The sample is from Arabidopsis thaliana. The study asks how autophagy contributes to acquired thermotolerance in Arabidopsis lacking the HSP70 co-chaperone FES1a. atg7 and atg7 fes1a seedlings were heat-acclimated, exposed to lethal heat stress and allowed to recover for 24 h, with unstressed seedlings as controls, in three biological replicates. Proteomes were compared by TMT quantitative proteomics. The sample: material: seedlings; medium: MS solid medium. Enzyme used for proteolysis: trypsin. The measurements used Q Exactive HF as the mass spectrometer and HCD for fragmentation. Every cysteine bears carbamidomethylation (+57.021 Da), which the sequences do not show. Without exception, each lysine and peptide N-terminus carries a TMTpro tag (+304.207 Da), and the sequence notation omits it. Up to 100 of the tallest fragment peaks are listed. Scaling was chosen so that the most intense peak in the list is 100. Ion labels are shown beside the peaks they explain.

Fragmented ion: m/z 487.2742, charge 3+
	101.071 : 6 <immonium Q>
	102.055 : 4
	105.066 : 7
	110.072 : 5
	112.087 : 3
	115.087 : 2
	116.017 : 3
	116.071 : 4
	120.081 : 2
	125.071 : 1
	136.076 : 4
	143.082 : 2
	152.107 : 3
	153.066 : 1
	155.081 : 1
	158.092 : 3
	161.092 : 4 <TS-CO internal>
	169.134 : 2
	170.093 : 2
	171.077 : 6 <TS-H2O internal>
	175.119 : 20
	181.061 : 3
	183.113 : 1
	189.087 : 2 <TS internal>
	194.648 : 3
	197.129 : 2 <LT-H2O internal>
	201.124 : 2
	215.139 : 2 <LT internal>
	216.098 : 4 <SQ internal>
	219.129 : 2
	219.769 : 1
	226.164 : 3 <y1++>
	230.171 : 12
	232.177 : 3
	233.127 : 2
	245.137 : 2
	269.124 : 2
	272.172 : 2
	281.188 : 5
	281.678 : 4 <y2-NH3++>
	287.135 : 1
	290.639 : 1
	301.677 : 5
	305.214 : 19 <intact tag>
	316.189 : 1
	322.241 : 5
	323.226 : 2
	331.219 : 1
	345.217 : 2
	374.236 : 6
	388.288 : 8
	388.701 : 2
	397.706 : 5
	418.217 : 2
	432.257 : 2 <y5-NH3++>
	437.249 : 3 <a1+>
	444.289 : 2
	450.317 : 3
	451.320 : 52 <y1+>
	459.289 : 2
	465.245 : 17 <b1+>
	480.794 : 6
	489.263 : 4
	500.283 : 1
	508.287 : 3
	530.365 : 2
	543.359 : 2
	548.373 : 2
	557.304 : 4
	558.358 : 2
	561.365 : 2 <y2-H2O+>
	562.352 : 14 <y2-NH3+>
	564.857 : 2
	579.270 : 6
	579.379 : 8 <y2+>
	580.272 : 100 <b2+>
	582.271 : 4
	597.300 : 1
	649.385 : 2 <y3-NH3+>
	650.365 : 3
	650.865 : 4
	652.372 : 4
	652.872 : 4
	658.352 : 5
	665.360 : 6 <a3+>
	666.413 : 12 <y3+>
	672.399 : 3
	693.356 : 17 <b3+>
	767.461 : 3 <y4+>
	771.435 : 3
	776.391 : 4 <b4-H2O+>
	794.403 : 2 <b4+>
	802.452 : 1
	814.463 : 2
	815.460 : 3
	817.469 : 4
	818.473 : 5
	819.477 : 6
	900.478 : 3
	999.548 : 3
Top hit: CDLTSQK
Match confidence: secure
Not ruled out: n/a
Modifications: only the fixed ones | Calculated monoisotopic mass: 1458.7998 Da | Cleavages seen: 6 of 6 | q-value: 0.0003 | Order not shown by the fragments: none
Further peaks fit a co-eluting peptide: RVEITGPVER, 3+, precursor 487.29. Ions: 175.12 [y1+], 500.28 [y4+], 557.30 [y5+], 658.35 [y6+], 771.44 [y7+], 900.48 [y8+], 999.55 [y9+]